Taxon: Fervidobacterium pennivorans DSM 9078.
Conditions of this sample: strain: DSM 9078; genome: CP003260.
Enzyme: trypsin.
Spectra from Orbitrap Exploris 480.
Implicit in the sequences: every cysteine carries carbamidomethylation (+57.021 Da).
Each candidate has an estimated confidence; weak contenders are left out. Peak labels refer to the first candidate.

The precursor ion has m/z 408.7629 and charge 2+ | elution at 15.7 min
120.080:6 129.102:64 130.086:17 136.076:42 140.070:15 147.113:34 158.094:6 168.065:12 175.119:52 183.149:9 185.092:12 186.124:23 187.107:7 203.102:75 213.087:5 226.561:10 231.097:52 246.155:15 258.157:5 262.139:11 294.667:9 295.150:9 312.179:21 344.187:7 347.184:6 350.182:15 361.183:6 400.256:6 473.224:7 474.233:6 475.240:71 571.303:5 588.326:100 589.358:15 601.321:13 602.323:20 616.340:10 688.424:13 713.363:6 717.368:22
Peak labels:
y1-H2O 129.102
y1 147.113
y1-NH3 130.086
y5 589.358
y6 688.424
prec-NH3²⁺ 400.256
Likeliest peptide: KVIETVK
Conf.: probable
Calculated mass: 815.5117 Da | Cleavages seen: 3 of 6 | Protein: Inosine-5'-monophosphate dehydrogenase (guaB, H9UAF1) | Residues: 274-280